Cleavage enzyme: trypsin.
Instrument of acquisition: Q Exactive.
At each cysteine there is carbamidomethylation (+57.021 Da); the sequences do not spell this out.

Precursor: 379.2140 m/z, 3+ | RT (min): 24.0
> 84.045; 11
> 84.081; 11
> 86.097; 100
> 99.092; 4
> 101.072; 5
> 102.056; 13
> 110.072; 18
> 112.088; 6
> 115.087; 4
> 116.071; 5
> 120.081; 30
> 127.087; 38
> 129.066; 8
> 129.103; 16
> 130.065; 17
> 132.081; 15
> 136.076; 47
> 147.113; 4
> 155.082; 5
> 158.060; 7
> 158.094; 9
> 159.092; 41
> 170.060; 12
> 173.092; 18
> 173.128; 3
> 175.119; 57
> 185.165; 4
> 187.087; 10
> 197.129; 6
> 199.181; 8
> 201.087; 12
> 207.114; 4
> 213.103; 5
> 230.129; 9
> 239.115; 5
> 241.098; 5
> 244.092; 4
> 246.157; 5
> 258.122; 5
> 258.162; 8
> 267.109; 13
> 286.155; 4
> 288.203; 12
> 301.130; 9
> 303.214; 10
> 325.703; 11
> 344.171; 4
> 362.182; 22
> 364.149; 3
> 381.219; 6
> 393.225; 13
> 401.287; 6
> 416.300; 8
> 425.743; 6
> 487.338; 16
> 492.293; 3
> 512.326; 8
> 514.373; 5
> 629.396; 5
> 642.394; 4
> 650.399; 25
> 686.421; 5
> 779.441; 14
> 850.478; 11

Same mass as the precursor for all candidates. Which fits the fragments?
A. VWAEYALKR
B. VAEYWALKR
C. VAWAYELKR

Choice A, VWAEYALKR.

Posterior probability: 98%
Fragment annotation: immonium E-18 = 84.045 | immonium K-17 = 84.081 | immonium L/I = 86.097 | immonium E = 102.056 | immonium R-17 = 112.088 | immonium Y = 136.076 | y(1)-17 = 158.094 | immonium W = 159.092 | int. AE-28 = 173.092 | y(1) = 175.119 | int. AE = 201.087 | int. WA-28 = 230.129 | int. WA = 258.122 | a(2) = 258.162 | b(2) = 286.155 | y(2) = 303.214 | y(5)^2 = 325.703 | int. AEY = 364.149 | y(6)-18^2 = 381.219 | y(3) = 416.300 | y(7)^2 = 425.743 | y(4) = 487.338 | y(5) = 650.399 | y(6) = 779.441 | y(7) = 850.478